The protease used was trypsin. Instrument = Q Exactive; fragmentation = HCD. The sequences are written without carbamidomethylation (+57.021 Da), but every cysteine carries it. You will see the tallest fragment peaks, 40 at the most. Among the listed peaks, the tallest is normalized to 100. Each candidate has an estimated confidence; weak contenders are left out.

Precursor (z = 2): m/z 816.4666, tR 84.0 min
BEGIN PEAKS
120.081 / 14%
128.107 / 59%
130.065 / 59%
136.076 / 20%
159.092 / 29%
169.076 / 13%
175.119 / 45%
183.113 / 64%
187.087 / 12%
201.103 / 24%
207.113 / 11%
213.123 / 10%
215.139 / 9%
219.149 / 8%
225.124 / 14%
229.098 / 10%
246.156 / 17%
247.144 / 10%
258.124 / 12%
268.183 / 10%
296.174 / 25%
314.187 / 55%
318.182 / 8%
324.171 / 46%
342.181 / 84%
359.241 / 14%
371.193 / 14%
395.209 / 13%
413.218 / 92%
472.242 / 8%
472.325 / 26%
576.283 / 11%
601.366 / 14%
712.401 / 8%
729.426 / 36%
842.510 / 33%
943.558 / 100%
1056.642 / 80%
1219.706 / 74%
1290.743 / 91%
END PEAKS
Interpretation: (+42.01)-LWAYLTIQELLAR
Probability correct: 70%
Fragment annotation: 128.107 a1; 136.076 imm. Y; 159.092 imm. W; 175.119 y1; 215.139 int. LT; 246.156 y2; 258.124 int. WA; 314.187 a2; 324.171 b2-18; 342.181 b2; 359.241 y3; 371.193 int. IQE; 395.209 b3-18; 413.218 b3; 472.242 int. TIQE; 472.325 y4; 576.283 b4; 601.366 y5; 712.401 y6-17; 729.426 y6; 842.510 y7; 943.558 y8; 1056.642 y9; 1219.706 y10; 1290.743 y11